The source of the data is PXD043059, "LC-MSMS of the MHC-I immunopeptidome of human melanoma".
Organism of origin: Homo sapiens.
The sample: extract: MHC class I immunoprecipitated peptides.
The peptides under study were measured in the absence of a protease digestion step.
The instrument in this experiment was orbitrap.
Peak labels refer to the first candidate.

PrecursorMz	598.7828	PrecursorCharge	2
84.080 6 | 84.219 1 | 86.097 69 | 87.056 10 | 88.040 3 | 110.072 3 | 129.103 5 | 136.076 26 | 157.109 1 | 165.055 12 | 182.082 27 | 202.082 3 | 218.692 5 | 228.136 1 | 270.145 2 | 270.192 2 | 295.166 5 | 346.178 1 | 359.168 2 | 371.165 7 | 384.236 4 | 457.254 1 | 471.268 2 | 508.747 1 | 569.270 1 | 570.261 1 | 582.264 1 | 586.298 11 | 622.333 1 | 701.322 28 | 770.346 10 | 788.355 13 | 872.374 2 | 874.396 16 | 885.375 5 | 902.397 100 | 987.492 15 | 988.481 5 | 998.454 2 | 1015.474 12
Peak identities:
ion	m/z
y1 +Y	182.082
y2 +L	295.166
b2 +RI	270.192
b3 +N	384.236
b4 +S	471.268
b5 +D	586.298
b6 +D	701.322
b7 +S	788.355
b8 +N	902.397
b9 +L	1015.474
b5-NH3	569.270
b7-H2O	770.346
b8-NH3	885.375
b9-NH3	998.454
a8	874.396
a9	987.492
internal NS	202.082
internal IN	228.136
imm L/I	86.097
imm N	87.056
imm D	88.040
imm Y	136.076
Best hit: RINSDDSNLY
Chance of being right: 99%
Molecular formula: C49H77N15O20
Calculated monoisotopic mass: 1195.5469 Da
Explained intensity: 86%
Cleavages seen: 8 of 9
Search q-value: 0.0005
Protein: Ras-related protein Rab-34 (RAB34, Q9BZG1)
Order not fixed by the main ion series: R1-I2